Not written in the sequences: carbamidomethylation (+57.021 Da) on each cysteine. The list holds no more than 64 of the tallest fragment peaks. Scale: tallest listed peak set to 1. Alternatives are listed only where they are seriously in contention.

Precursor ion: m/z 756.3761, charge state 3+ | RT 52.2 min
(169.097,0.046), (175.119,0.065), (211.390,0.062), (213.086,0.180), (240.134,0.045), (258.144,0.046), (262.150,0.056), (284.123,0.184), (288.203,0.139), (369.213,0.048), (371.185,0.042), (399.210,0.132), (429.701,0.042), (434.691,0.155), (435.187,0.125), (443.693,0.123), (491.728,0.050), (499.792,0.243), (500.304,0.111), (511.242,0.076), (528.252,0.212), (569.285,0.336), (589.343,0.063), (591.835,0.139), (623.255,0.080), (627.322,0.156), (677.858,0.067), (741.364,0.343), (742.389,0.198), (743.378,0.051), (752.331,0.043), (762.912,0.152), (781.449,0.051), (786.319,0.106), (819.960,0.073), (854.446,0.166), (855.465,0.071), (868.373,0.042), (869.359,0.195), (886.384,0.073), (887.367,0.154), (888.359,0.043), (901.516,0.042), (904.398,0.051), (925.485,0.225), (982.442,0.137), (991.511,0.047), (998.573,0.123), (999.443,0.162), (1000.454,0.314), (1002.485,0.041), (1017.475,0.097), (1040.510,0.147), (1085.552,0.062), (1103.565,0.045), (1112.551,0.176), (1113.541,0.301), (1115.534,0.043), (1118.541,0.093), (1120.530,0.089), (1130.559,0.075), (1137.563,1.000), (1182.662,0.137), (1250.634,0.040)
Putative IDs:
* QPYHNYTLLPDALNVEHSR (confidence 99%)
PTMs: none | Calculated mass: 2266.1131 Da | Precursor mass error: -2.9 ppm | Explained intensity: 59% | Backbone bonds with an ion: 12 of 18 | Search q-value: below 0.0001 | Precursor neutral mass: 2266.106 Da | Residues whose order the peaks leave open: Q1-T7
Ion assignments: 175.12 [y1], 213.09 [internal-PD], 262.15 [y2], 284.12 [internal-PDA], 371.19 [y6²⁺], 399.21 [y3], 443.69 [b7-H2O²⁺], 528.25 [y4], 569.29 [y10²⁺], 623.26 [b5-NH3], 627.32 [y5], 741.36 [y6], 786.32 [b6-NH3], 854.45 [y7], 886.38 [b7-H2O], 887.37 [b7-NH3], 904.40 [b7], 925.49 [y8], 1000.45 [b8-NH3], 1017.48 [b8], 1040.51 [y9], 1112.55 [b9-H2O], 1113.54 [b9-NH3], 1120.53 [y10-NH3], 1130.56 [b9], 1137.56 [y10]

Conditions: Source species: Mus musculus. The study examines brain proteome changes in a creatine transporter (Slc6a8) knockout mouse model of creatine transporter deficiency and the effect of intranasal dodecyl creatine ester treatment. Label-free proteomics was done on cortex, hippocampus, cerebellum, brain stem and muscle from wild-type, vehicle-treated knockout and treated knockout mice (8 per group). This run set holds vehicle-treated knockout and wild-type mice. Digestion enzyme: trypsin. Instrument used: Q Exactive HF. Fragmentation used: HCD.